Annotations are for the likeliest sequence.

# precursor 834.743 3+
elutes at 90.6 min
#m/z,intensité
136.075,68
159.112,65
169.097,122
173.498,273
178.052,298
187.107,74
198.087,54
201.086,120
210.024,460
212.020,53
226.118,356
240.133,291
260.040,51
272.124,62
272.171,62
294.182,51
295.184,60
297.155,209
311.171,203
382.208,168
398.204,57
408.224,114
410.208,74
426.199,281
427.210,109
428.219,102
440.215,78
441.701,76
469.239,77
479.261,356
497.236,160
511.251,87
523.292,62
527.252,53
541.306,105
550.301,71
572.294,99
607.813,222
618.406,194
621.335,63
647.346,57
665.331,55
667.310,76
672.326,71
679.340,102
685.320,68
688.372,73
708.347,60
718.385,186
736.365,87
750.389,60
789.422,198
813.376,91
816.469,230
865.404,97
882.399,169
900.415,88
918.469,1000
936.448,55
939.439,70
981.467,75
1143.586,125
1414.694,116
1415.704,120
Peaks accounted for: b2 +AP at 169.097, b3 +A at 240.133, b5 +PA at 408.224, b6 +A at 479.261, b8 +PA at 647.346, b9 +A at 718.385, b10 +A at 789.422, b11 +E at 918.469, b13 +PQ at 1143.586, b16 +AEA at 1414.694, int AAE at 272.124, int PQA at 297.155, int APAA at 311.171, int PAAAA at 382.208, int AEPQ at 426.199, int PAAAE at 440.215, int PAAAAS at 469.239, int PQAEA at 497.236, b16 isotope at 1415.704
Possible sequences:
  APAPAAPAAAEPQAEAPAAAASSEQSVA | very likely
Calculated monoisotopic mass: 2501.2034 Da
Matched intensity: 44%
Bond coverage: 10 of 27
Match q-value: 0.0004
Organism: Mus musculus
Precursor neutral mass: 2501.207 Da

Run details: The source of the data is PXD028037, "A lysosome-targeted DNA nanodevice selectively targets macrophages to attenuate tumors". The specimen is from Mus musculus. Proteins were cut into peptides with trypsin. MS2 spectra: HCD, acquired on Orbitrap Fusion Lumos.